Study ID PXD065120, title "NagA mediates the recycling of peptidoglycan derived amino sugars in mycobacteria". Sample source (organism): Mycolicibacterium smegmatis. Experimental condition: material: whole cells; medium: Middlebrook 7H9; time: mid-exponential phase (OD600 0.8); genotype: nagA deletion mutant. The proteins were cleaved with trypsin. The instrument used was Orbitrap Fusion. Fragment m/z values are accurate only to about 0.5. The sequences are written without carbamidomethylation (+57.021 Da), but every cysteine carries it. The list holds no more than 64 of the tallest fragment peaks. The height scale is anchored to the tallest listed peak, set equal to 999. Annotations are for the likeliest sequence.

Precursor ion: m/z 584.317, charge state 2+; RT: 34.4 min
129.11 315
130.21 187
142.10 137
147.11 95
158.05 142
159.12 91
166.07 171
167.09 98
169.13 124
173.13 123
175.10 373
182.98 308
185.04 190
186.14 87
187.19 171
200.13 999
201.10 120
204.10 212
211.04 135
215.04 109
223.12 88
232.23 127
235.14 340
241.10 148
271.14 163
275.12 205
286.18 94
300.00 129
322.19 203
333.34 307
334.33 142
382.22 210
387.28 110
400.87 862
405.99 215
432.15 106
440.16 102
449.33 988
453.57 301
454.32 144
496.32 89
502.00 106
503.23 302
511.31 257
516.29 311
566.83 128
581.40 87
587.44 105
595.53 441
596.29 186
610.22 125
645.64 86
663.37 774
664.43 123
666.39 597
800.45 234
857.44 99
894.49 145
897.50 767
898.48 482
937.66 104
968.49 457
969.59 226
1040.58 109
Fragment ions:
* 175.10 = y1 +R
* 387.28 = y3 +VI
* 516.29 = y4 +E
* 663.37 = y5 +F
* 800.45 = y6 +H
* 400.87 = y6(2+)
* 897.50 = y7 +P
* 449.33 = y7(2+)
* 968.49 = y8 +A
* 200.13 = b2 +AQ
* 271.14 = b3 +A
* 158.05 = y1-NH3
* 182.98 = b2-NH3
* 664.43 = y5 M+1
* 898.48 = y7 M+1
* 969.59 = y8 M+1
Peptide: AQAPHFEVIR, probability 99%
Molecular formula: C53H82N16O14; Bonds covered: 7 of 9; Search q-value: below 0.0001; Species: Mycolicibacterium smegmatis; Residues whose order the peaks leave open: A1-Q2, V8-I9